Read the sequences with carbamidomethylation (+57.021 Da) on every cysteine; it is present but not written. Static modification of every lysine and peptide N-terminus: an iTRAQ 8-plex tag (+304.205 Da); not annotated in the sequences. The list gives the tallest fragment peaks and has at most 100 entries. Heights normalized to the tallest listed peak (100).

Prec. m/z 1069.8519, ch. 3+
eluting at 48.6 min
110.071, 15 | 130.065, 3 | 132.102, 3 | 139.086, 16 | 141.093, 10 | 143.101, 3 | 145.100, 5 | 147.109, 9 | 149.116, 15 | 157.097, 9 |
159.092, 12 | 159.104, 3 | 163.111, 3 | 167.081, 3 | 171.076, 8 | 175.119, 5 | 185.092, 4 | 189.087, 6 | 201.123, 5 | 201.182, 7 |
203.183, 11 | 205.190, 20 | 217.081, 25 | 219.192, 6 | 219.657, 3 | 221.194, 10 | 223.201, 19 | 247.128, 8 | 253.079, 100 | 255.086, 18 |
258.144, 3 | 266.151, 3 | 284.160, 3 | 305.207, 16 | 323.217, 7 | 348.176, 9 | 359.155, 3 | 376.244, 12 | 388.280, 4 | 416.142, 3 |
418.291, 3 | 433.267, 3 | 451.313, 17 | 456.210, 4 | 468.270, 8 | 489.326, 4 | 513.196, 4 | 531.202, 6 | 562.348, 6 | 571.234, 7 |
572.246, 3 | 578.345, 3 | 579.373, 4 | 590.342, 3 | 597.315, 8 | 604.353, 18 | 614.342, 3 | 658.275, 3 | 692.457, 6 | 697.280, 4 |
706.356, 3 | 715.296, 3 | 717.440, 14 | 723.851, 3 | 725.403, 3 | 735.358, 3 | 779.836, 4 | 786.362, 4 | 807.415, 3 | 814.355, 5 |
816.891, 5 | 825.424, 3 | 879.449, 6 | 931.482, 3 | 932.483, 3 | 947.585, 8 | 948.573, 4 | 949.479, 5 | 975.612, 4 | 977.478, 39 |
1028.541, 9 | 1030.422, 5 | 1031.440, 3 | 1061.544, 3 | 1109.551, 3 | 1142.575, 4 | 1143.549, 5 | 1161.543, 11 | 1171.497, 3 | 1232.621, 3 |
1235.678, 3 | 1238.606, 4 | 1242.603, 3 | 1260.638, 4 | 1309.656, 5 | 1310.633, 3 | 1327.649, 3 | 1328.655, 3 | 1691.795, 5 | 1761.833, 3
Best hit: SSVWDVMEAHADFTGGANPPVSSSTPTR (fairly high)
PTMs: only the fixed ones; Formula: C131[13C]7H211N38[15N]O47S; Calculated monoisotopic mass: 3206.5245 Da; Intensity explained: 13%; Backbone bonds with an ion: 13 of 27; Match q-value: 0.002; Protein match: VWFA domain-containing protein (C7M84_015309, A0A423SR00); Position in protein: 285-312; Precursor neutral mass: 3206.534 Da
Peaks accounted for:
Imm-H	110.071
Imm-W	159.092
y1+	175.119
b3+	578.345
y15-NH3++	706.356
b10++	723.851
y7+	735.358
b12++	816.891
b5+	879.449
y9+	931.482
y9+ M+1	932.483
y10+	1028.541
b7+	1109.551
y11+	1142.575
b8+	1238.606
b9+	1309.656
y14-NH3+	1310.633
y14+	1327.649
y14+ M+1	1328.655
y18+	1761.833

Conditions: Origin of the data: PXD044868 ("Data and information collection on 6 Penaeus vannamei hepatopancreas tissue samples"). Sample: Penaeus vannamei. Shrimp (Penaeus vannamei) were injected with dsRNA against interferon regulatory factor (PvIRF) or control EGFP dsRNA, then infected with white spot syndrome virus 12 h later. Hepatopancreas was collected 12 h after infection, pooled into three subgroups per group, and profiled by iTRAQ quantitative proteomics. Cleavage enzyme: trypsin. The peptides were measured on Q Exactive HF.